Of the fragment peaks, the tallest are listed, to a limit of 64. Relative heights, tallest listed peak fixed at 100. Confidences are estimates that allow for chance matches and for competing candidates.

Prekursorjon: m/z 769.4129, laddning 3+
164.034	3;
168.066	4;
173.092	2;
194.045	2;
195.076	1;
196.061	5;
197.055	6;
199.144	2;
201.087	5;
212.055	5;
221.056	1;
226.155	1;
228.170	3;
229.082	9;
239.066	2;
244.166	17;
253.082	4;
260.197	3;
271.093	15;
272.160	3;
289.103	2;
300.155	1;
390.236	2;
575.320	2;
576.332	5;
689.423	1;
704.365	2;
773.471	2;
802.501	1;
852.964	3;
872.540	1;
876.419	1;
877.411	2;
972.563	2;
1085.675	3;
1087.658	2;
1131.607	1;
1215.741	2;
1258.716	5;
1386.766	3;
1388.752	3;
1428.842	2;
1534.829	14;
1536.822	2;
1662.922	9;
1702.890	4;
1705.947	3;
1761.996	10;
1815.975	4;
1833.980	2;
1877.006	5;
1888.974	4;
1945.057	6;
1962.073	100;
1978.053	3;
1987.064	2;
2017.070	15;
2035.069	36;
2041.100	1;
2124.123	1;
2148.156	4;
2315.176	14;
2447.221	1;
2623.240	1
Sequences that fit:
* (+57.02)-TLGTGDFENVKDGLLISVKDK [tentative]
* TLGTGDFE(+57.02)NVKDGLLISVKDK [doubtful]
* TLGTGD(+57.02)FENVKDGLLISVKDK [doubtful]
Positional isomers that this scan does not fully resolve.
From protein: T9SS sorting signal type C domain-containing protein (SAMN05444388_1341, A0A1M5WDX0) | Neutral mass: 2305.217 Da
Interpreted peaks, taking the likeliest candidate: 244.166 a2, 272.160 b2, 390.236 y3, 576.332 y5, 689.423 y6, 802.501 y7, 1215.741 y11, 1428.842 y13, 1877.006 y17, 1978.053 y18, 2017.070 y19-H2O, 2035.069 y19, 2148.156 y20

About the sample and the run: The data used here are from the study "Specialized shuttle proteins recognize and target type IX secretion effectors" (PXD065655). Sample organism: Flavobacterium johnsoniae. Conditions of this sample: strain: CJ1827 (streptomycin-resistant derivative of ATCC 17061); material: cell lysate; medium: Casitone Yeast Extract (CYE); extract: anti-GFP co-immunoprecipitation after DSSO cross-linking. Protease for the digest: trypsin. Instrument = Q Exactive Plus. The peak lists were processed by MaxQuant, which moves fragments of known charge to their 1+ m/z.